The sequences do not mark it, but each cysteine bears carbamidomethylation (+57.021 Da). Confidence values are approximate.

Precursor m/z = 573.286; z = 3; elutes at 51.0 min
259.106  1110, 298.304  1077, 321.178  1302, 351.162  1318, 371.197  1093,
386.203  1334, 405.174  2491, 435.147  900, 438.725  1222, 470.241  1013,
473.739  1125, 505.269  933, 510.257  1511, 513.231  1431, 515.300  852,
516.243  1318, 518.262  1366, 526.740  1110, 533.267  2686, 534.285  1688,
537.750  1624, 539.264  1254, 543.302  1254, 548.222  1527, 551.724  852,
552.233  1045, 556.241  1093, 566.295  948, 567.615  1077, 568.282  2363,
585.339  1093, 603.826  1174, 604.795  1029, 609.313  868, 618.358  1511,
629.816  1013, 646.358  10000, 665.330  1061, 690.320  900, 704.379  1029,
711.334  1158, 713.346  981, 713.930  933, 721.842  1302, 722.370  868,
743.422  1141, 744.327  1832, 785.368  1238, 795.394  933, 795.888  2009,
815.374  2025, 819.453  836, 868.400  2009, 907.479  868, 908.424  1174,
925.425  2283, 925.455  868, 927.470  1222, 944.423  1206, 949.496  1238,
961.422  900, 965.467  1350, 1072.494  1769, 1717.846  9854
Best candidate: KFGEAIFGDDKSFEK
Est. probability: 99%
PTMs: none
Molecular formula: C79H116N18O25
Theoretical neutral mass: 1716.8359 Da
Matched intensity: 32%
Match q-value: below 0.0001
Protein match: Small ribosomal subunit protein uS4 (rpsD, A5FN16)
Residues: 14-28
Species: Flavobacterium johnsoniae
Neutral mass: 1716.836 Da
Stretches of unproven order: K1-A5, D10-K11, S12-F13, E14-K15
Labelled peaks: b6 = 646.358; b5 = 533.267; FGEA internal = 405.174; y8 = 925.425; y7 = 868.400; y9 = 1072.494; y4 = 510.257; a6 = 618.358; b9 = 965.467; b5-NH3 = 516.243; b13++ = 721.842; parent-NH3+++ = 567.615; b11++ = 604.795; b13-NH3++ = 713.346; FGDD internal = 435.147

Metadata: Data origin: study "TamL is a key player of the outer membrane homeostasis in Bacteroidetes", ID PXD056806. The sample originates from Flavobacterium johnsoniae. Sample conditions: medium: CYE medium. Proteins were subjected to digestion with trypsin. Source instrument: timsTOF Pro.